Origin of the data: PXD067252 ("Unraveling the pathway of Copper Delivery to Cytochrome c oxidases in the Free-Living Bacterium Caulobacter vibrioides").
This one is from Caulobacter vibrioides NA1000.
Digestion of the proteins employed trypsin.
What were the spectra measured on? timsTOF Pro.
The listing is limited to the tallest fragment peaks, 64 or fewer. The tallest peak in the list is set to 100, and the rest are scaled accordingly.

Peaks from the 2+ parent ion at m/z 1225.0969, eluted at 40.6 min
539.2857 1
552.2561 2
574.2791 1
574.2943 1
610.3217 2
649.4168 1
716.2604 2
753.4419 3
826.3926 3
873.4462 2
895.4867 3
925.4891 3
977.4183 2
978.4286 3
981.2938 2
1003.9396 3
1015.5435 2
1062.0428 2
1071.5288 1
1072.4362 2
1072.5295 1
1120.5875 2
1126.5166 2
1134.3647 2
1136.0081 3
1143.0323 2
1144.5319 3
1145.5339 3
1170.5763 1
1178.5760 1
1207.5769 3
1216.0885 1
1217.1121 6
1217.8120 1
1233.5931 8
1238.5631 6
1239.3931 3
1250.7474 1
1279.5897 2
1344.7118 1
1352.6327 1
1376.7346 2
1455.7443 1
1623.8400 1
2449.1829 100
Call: AEGAPIASEFVVTSISSGGDGVDQR
Chance of being right: 90%
Formula: C103H165N29O40
Monoisotopic mass: 2448.1769 Da
Share of listed intensity explained: 55%
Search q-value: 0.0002
Taxon: Caulobacter vibrioides
Order taken from the database: A1-I6, S8-E9, F10-V11, V12-I15, S16-D20, G21-R25
Assignments: {"574.2943": "y5", "977.4183": "y10", "539.2857": "b6", "610.3217": "b7", "826.3926": "b9", "1072.5295": "b11", "1216.0885": "p-H2O++", "2449.1829": "p"}